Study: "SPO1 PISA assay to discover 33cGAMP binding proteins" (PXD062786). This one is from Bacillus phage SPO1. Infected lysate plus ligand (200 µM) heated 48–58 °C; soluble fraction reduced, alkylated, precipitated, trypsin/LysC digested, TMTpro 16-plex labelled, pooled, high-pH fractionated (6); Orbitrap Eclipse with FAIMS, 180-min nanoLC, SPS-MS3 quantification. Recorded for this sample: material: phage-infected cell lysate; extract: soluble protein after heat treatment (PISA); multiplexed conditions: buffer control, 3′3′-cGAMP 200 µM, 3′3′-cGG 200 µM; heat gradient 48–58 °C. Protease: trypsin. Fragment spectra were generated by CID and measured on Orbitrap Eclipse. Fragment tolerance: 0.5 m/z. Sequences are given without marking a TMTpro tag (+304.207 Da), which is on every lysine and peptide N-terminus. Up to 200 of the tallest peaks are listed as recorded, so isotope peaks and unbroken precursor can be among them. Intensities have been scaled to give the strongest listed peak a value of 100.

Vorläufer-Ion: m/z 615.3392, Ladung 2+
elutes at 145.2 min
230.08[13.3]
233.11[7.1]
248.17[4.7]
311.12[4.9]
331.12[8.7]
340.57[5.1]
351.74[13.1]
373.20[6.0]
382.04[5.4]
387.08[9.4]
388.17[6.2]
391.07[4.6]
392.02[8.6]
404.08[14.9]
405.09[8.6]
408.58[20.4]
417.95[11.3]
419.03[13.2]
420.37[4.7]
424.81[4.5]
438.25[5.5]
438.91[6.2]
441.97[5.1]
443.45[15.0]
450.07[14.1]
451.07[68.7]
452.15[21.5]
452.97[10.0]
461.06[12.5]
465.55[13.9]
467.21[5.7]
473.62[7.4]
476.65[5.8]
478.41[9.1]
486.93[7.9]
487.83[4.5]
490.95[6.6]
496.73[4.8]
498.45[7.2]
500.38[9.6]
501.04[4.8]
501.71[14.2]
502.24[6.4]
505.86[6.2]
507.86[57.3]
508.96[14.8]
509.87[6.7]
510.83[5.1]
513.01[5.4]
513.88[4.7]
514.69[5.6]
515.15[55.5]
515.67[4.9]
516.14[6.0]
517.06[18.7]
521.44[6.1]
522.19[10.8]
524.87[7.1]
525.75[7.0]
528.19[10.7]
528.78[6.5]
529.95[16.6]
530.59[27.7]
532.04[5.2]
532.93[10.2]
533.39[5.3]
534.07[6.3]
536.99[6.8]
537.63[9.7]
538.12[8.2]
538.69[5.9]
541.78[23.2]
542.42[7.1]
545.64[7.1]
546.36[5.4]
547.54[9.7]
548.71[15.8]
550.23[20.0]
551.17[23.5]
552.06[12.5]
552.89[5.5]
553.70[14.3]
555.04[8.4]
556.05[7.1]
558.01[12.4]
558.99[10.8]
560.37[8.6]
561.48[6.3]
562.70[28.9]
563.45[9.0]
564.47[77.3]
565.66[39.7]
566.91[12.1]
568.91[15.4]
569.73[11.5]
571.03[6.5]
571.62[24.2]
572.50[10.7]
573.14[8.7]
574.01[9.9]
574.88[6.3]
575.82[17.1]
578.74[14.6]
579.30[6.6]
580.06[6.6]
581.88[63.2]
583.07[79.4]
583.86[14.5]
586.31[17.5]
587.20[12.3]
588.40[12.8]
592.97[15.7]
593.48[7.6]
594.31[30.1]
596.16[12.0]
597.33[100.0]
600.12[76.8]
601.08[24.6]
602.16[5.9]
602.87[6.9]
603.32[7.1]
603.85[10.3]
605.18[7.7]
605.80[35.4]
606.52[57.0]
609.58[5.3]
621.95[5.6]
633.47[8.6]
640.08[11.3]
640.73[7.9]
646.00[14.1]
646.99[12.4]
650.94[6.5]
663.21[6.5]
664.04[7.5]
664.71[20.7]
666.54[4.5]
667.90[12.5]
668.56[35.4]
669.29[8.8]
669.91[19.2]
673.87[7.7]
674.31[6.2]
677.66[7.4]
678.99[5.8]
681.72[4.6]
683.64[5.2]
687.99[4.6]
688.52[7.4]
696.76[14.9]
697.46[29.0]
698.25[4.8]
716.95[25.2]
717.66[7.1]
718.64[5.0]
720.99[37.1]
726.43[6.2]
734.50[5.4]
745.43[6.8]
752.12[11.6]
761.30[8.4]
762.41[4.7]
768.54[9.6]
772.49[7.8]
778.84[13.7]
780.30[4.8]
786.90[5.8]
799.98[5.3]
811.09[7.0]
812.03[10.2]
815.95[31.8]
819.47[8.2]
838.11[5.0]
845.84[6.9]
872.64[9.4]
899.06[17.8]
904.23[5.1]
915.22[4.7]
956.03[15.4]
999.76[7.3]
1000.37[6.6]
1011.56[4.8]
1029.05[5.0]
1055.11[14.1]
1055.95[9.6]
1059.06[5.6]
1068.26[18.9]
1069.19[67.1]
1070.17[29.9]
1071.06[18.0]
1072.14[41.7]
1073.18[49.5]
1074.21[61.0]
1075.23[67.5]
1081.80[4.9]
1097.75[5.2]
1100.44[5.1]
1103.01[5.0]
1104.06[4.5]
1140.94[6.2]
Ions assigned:
m/z 331.12: y3 +GVR
m/z 478.41: y4 +F
m/z 606.52: parent-H2O²⁺
Likeliest peptide: NFWFGVR (90%)
Chemical formula: C54[13C]7H85N13[15N]2O12; Calculated monoisotopic mass: 1228.6678 Da; Precursor mass error: -3.2 ppm; Measured neutral mass: 1228.664 Da; Residues whose order the peaks leave open: N1-W3, G5-R7